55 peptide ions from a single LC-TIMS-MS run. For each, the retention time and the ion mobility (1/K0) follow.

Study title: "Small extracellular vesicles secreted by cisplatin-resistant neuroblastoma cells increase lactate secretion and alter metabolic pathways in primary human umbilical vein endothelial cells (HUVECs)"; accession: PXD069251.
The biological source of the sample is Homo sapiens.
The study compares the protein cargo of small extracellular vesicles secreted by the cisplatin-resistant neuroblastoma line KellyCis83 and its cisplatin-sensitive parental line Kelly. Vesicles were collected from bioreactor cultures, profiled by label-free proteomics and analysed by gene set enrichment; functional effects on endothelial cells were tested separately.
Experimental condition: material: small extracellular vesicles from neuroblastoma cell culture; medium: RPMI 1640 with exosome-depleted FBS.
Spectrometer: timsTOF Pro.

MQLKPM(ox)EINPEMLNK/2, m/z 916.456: 31.3 min, 1/K0 1.117
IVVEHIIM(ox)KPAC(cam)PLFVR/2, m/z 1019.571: 32.9 min, 1/K0 1.227
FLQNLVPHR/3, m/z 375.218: 26.5 min, 1/K0 0.701
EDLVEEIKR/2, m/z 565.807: 21.3 min, 1/K0 0.879
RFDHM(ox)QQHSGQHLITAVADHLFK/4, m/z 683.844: 28.6 min, 1/K0 0.939
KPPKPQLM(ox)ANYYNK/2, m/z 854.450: 13.1 min, 1/K0 1.056
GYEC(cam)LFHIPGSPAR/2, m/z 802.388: 35.8 min, 1/K0 1.047
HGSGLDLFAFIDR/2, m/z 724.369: 49.2 min, 1/K0 0.994
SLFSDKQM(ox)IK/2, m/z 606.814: 17.1 min, 1/K0 0.921
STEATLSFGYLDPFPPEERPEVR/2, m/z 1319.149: 46.4 min, 1/K0 1.375
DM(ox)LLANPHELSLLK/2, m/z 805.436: 37.6 min, 1/K0 1.103
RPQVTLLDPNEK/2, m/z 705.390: 21.0 min, 1/K0 0.983
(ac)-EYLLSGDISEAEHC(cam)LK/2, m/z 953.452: 43.1 min, 1/K0 1.178
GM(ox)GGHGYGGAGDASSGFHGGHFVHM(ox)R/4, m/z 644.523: 12.2 min, 1/K0 0.910
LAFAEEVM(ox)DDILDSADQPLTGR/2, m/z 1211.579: 52.6 min, 1/K0 1.269
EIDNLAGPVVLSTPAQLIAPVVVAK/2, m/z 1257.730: 57.2 min, 1/K0 1.355
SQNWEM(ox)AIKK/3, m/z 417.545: 15.5 min, 1/K0 0.702
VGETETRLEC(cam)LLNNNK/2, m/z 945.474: 29.7 min, 1/K0 1.177
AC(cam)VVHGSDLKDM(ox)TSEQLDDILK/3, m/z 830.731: 32.3 min, 1/K0 1.034
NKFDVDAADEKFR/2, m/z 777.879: 19.3 min, 1/K0 1.037
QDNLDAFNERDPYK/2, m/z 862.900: 23.4 min, 1/K0 1.071
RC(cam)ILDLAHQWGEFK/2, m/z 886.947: 37.4 min, 1/K0 1.095
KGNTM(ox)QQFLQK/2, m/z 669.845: 11.1 min, 1/K0 0.955
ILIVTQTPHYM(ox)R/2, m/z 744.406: 23.5 min, 1/K0 1.059
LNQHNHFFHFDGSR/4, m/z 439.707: 16.8 min, 1/K0 0.778
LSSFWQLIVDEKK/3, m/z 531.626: 44.4 min, 1/K0 0.816
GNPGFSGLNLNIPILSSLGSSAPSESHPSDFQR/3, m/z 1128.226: 54.6 min, 1/K0 1.051
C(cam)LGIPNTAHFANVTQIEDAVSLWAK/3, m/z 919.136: 54.0 min, 1/K0 1.162
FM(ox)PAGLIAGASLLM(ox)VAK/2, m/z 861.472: 49.5 min, 1/K0 1.214
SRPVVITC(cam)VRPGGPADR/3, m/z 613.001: 17.0 min, 1/K0 0.908
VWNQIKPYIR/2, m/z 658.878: 26.2 min, 1/K0 0.991
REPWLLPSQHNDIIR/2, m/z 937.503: 30.0 min, 1/K0 1.113
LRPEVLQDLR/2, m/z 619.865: 26.1 min, 1/K0 0.953
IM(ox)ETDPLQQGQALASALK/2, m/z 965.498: 41.7 min, 1/K0 1.163
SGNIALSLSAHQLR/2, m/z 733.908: 26.7 min, 1/K0 1.062
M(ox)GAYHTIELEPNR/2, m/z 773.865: 19.6 min, 1/K0 1.016
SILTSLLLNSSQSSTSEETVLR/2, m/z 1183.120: 51.2 min, 1/K0 1.377
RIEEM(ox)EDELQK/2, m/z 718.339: 11.8 min, 1/K0 0.975
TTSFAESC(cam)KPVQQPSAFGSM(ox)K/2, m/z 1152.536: 21.5 min, 1/K0 1.211
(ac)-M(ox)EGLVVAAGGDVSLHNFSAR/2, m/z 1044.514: 41.2 min, 1/K0 1.295
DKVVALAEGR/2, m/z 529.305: 15.4 min, 1/K0 0.862
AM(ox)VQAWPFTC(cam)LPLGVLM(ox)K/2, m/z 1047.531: 57.0 min, 1/K0 1.193
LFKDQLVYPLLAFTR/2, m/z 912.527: 51.1 min, 1/K0 1.159
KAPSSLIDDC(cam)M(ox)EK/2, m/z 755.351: 15.1 min, 1/K0 0.996
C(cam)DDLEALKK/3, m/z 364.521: 14.3 min, 1/K0 0.687
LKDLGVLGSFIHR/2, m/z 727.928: 35.7 min, 1/K0 1.058
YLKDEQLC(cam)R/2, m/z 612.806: 12.6 min, 1/K0 0.924
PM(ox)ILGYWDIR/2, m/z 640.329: 43.2 min, 1/K0 0.948
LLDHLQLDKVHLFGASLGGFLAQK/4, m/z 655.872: 48.8 min, 1/K0 0.929
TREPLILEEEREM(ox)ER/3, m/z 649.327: 19.7 min, 1/K0 0.913
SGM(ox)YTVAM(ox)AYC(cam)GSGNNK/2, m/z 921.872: 17.9 min, 1/K0 1.063
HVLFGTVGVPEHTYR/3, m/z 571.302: 25.5 min, 1/K0 0.918
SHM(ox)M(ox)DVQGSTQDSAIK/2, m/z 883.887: 10.3 min, 1/K0 1.080
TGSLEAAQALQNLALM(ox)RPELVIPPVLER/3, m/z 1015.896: 55.4 min, 1/K0 1.133
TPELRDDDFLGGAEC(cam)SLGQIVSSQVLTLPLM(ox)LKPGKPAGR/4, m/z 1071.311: 56.4 min, 1/K0 1.172